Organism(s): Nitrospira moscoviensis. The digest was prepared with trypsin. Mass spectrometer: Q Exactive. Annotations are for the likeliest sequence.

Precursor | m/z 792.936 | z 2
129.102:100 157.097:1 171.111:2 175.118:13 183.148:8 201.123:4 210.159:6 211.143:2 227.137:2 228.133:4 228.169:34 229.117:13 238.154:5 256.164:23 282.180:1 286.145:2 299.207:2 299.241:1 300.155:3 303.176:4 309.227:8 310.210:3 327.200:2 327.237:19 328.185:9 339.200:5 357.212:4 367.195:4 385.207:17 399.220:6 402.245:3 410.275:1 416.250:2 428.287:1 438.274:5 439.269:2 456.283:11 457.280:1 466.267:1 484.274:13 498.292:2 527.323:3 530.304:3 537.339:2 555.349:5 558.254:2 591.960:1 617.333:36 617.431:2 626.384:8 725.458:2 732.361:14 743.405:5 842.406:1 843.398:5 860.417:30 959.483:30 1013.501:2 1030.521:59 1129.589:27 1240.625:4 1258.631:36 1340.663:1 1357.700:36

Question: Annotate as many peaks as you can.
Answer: int(VA) at 171.111 | y1+ at 175.118 | int(VE-CO) at 201.123 | b2-H2O+ at 210.159 | b2-NH3+ at 211.143 | int(VQ) at 228.133 | b2+ at 228.169 | int(VE) at 229.117 | a3+ at 299.241 | int(EVA) at 300.155 | y2+ at 303.176 | b3-H2O+ at 309.227 | b3-NH3+ at 310.210 | b3+ at 327.237 | int(VEV) at 328.185 | int(KVE-H2O) at 339.200 | int(KVE) at 357.212 | int(VEVA) at 399.220 | y3+ at 402.245 | a4+ at 428.287 | b4-H2O+ at 438.274 | b4+ at 456.283 | y4+ at 530.304 | b5-H2O+ at 537.339 | b5+ at 555.349 | y5+ at 617.333 | b6+ at 626.384 | b7+ at 725.458 | y6+ at 732.361 | y13++ at 743.405 | y7-H2O+ at 842.406 | y7-NH3+ at 843.398 | y7+ at 860.417 | y8+ at 959.483 | y9-NH3+ at 1013.501 | y9+ at 1030.521 | y10+ at 1129.589 | y11-H2O+ at 1240.625 | y11+ at 1258.631 | y12-NH3+ at 1340.663 | y12+ at 1357.700

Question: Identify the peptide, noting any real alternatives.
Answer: VKVEVAVQDSQVQR - 0.99

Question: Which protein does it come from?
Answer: Nitrogen regulatory protein PII (glnB, A0A0K2G9Q0), residues 59 to 72.

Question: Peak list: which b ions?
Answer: b2, b3, b4, b5, b6 and b7.

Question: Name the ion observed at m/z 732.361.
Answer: The annotation at m/z 732.361 is y6+, which stands for the last 6 residues (DSQVQR), charge 1+.

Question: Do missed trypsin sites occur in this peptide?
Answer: No cut occurred after K2, so the count is 1.